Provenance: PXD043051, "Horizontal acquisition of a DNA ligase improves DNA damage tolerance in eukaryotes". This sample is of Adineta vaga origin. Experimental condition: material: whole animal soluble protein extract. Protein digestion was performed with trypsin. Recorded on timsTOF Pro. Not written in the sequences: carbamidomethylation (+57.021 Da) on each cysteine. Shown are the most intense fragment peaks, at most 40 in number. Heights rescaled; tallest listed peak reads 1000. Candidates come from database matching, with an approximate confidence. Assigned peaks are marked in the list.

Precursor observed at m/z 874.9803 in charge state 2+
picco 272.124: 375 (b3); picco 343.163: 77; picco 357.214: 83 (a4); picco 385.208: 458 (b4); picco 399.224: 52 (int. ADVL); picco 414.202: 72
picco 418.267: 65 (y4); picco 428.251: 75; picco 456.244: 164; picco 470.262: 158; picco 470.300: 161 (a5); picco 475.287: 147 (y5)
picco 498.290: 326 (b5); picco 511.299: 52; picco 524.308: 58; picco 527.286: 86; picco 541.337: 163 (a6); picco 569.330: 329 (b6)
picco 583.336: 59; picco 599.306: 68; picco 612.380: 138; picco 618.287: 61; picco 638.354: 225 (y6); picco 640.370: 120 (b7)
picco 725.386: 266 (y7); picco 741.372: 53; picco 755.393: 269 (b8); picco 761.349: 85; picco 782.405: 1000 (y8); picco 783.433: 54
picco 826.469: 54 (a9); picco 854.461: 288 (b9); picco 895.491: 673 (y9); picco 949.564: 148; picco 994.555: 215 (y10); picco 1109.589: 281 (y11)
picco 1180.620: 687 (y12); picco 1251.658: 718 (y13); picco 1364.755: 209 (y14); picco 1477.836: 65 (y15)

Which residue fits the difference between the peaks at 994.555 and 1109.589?
The residue mass of aspartate (D) is 115.027, which matches the gap of 115.034.

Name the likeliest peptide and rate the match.
#1 DGVILAADVLGSYGSLAK 99%

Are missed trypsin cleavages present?
None were missed.

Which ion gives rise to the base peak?
m/z: 782.405 | Ion: y8 | Description: the last 8 residues (GSYGSLAK), charge 1+

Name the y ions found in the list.
y4, y5, y6, y7, y8, y9, y10, y11, y12, y13, y14 and y15.

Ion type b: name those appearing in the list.
b3, b4, b5, b6, b7, b8 and b9.